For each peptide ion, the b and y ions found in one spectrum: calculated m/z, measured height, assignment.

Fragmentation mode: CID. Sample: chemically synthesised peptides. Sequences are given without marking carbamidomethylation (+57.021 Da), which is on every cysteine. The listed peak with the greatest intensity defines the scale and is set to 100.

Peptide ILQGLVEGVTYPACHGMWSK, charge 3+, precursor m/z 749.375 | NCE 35
227.175 [3%] <b2>
234.145 [1%] <y2>
276.136 [2%] <y4++>
355.234 [5%] <b3>
373.176 [1%] <y6++>
412.255 [2%] <b4>
420.224 [1%] <y3>
453.191 [1%] <y7++>
488.710 [1%] <y8++>
525.340 [6%] <b5>
537.236 [13%] <y9++>
551.265 [1%] <y4>
608.286 [2%] <y5>
618.768 [12%] <y10++>
624.408 [6%] <b6>
669.292 [20%] <y11++>
718.826 [8%] <y12++>
753.451 [1%] <b7>
810.472 [2%] <b8>
811.858 [44%] <y14++>
848.430 [1%] <b16++>
861.392 [69%] <y15++>
905.376 [1%] <y7>
909.540 [3%] <b9>
917.934 [15%] <y16++>
976.413 [2%] <y8>
1006.990 [1%] <b18++>
1010.474 [100%] <y18++>
1010.588 [100%] <b10>
1050.506 [4%] <b19++>
1067.016 [9%] <y19++>
1073.466 [13%] <y9>
1173.651 [1%] <b11>
1236.529 [2%] <y10>
1270.704 [1%] <b12>
1337.577 [1%] <y11>
1436.645 [1%] <y12>
1493.666 [1%] <y13>
1501.772 [1%] <b14>
1622.709 [1%] <y14>

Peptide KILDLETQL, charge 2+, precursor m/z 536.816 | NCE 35
242.186 [17%] <b2>
260.160 [13%] <y2>
292.194 [1%] <b5++>
355.270 [40%] <b3>
361.208 [46%] <y3>
407.239 [17%] <b7++>
470.297 [25%] <b4>
471.269 [80%] <b8++>
490.251 [50%] <y4>
583.381 [89%] <b5>
603.335 [16%] <y5>
712.424 [100%] <b6>
718.362 [30%] <y6>
813.472 [45%] <b7>
831.446 [9%] <y7>
941.530 [70%] <b8>
944.530 [1%] <y8>

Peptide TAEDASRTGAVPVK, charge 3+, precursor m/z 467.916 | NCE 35
147.113 [1%] <y1>
172.121 [1%] <y3++>
173.092 [7%] <b2>
246.181 [1%] <y2>
257.173 [1%] <y5++>
302.135 [2%] <b3>
336.208 [1%] <y7++>
343.234 [1%] <y3>
366.170 [2%] <b7++>
414.259 [1%] <y8++>
417.162 [2%] <b4>
442.302 [1%] <y4>
445.204 [1%] <b9++>
457.775 [4%] <y9++>
480.723 [1%] <b10++>
488.199 [1%] <b5>
493.293 [5%] <y10++>
513.340 [1%] <y5>
530.257 [1%] <b11++>
550.807 [10%] <y11++>
570.361 [1%] <y6>
575.231 [1%] <b6>
578.783 [1%] <b12++>
615.328 [100%] <y12++>
628.318 [1%] <b13++>
650.846 [7%] <y13++>
671.409 [1%] <y7>
731.332 [1%] <b7>
889.401 [1%] <b9>
960.438 [1%] <b10>
1059.506 [1%] <b11>

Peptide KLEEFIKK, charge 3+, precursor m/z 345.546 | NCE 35
138.108 [1%] <y2++>
147.113 [9%] <y1>
186.118 [1%] <b3++>
194.650 [5%] <y3++>
242.186 [8%] <b2>
250.639 [1%] <b4++>
268.184 [83%] <y4++>
275.208 [15%] <y2>
324.174 [22%] <b5++>
332.705 [10%] <y5++>
371.229 [8%] <b3>
380.716 [1%] <b6++>
388.292 [46%] <y3>
397.226 [16%] <y6++>
444.763 [3%] <b7++>
453.768 [100%] <y7++>
500.271 [13%] <b4>
535.360 [5%] <y4>
647.340 [4%] <b5>
664.403 [9%] <y5>
760.424 [1%] <b6>
793.445 [1%] <y6>
906.529 [1%] <y7>

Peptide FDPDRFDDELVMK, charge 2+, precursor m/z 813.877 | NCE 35
263.103 [1%] <b2>
278.153 [4%] <y2>
360.155 [3%] <b3>
367.691 [1%] <y6++>
377.222 [4%] <y3>
389.680 [2%] <b6++>
425.205 [5%] <y7++>
447.193 [2%] <b7++>
475.182 [1%] <b4>
490.306 [6%] <y4>
569.228 [5%] <b9++>
576.790 [11%] <y9++>
619.348 [18%] <y5>
625.770 [8%] <b10++>
631.283 [5%] <b5>
634.303 [4%] <y10++>
675.304 [1%] <b11++>
682.829 [100%] <y11++>
734.375 [10%] <y6>
740.343 [8%] <y12++>
740.824 [8%] <b12++>
778.352 [14%] <b6>
849.402 [1%] <y7>
893.379 [6%] <b7>
996.471 [3%] <y8>
1008.406 [12%] <b8>
1137.448 [8%] <b9>
1152.572 [1%] <y9>
1250.532 [7%] <b10>
1267.599 [1%] <y10>
1349.601 [12%] <b11>
1364.651 [2%] <y11>
1479.678 [3%] <y12>
1480.641 [8%] <b12>

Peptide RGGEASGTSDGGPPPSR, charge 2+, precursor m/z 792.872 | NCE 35
271.151 [1%] <b3>
359.204 [1%] <y3>
400.194 [5%] <b4>
435.209 [1%] <y9++>
456.257 [1%] <y4>
459.699 [1%] <b10++>
471.231 [1%] <b5>
485.733 [1%] <y10++>
488.210 [1%] <b11++>
514.244 [1%] <y11++>
553.309 [6%] <y5>
558.263 [1%] <b6>
565.247 [1%] <b13++>
593.278 [1%] <y13++>
610.331 [2%] <y6>
613.773 [1%] <b14++>
615.284 [1%] <b7>
657.800 [1%] <y14++>
662.300 [1%] <b15++>
667.352 [100%] <y7>
686.310 [1%] <y15++>
705.816 [1%] <b16++>
714.821 [2%] <y16++>
716.332 [2%] <b8>
782.379 [1%] <y8>
803.364 [1%] <b9>
869.411 [1%] <y9>
918.391 [89%] <b10>
970.459 [1%] <y10>
975.413 [2%] <b11>
1027.480 [2%] <y11>
1032.434 [12%] <b12>
1114.512 [2%] <y12>
1129.487 [3%] <b13>
1185.549 [7%] <y13>
1226.540 [1%] <b14>
1314.592 [1%] <y14>
1323.592 [1%] <b15>
1371.614 [1%] <y15>
1410.624 [3%] <b16>
1428.635 [4%] <y16>

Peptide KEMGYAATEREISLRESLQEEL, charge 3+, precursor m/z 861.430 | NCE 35
258.145 [1%] <b2>
261.145 [1%] <y2>
376.176 [1%] <b7++>
389.185 [2%] <b3>
390.187 [1%] <y3>
446.207 [1%] <b4>
491.221 [1%] <b9++>
502.256 [1%] <y8++>
518.246 [1%] <y4>
569.271 [1%] <b10++>
602.314 [1%] <y10++>
609.270 [2%] <b5>
631.330 [1%] <y5>
633.793 [2%] <b11++>
658.856 [1%] <y11++>
680.307 [1%] <b6>
690.335 [2%] <b12++>
718.362 [1%] <y6>
723.378 [1%] <y12++>
733.851 [1%] <b13++>
751.344 [2%] <b7>
790.393 [2%] <b14++>
801.428 [7%] <y13++>
847.404 [2%] <y7>
852.392 [8%] <b8>
868.443 [1%] <b15++>
916.473 [2%] <y15++>
932.965 [5%] <b16++>
951.992 [12%] <y16++>
976.481 [2%] <b17++>
981.435 [2%] <b9>
987.511 [19%] <y17++>
1003.505 [3%] <y8>
1033.023 [9%] <b18++>
1069.042 [11%] <y18++>
1097.553 [34%] <y19++>
1116.589 [2%] <y9>
1137.536 [2%] <b10>
1161.573 [18%] <b20++>
1163.073 [99%] <y20++>
1203.622 [3%] <y10>
1226.095 [10%] <b21++>
1227.594 [100%] <y21++>
1266.578 [1%] <b11>
1316.706 [1%] <y11>
1379.662 [1%] <b12>
1445.748 [1%] <y12>
1466.694 [1%] <b13>
1601.849 [1%] <y13>

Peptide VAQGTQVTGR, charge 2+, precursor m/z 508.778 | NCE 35
171.113 [6%] <b2>
175.119 [1%] <y1>
232.140 [14%] <y2>
299.171 [14%] <b3>
331.185 [1%] <y6++>
333.188 [28%] <y3>
356.193 [4%] <b4>
359.696 [1%] <y7++>
423.725 [100%] <y8++>
432.257 [19%] <y4>
457.241 [5%] <b5>
459.244 [17%] <y9++>
560.315 [16%] <y5>
585.299 [6%] <b6>
661.363 [12%] <y6>
684.367 [8%] <b7>
718.384 [56%] <y7>
785.415 [6%] <b8>
842.437 [1%] <b9>
846.443 [12%] <y8>
917.480 [2%] <y9>

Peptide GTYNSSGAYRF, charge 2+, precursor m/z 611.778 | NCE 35
166.086 [1%] <y1>
307.158 [1%] <y5++>
322.140 [57%] <b3>
322.187 [57%] <y2>
394.190 [1%] <y7++>
436.183 [18%] <b4>
451.212 [2%] <y8++>
485.251 [67%] <y3>
523.215 [20%] <b5>
529.239 [100%] <b10++>
532.743 [85%] <y9++>
556.288 [24%] <y4>
583.267 [6%] <y10++>
610.247 [1%] <b6>
613.309 [3%] <y5>
667.268 [4%] <b7>
700.341 [97%] <y6>
738.305 [13%] <b8>
787.373 [75%] <y7>
901.369 [65%] <b9>
901.416 [65%] <y8>
1057.470 [13%] <b10>
1064.480 [11%] <y9>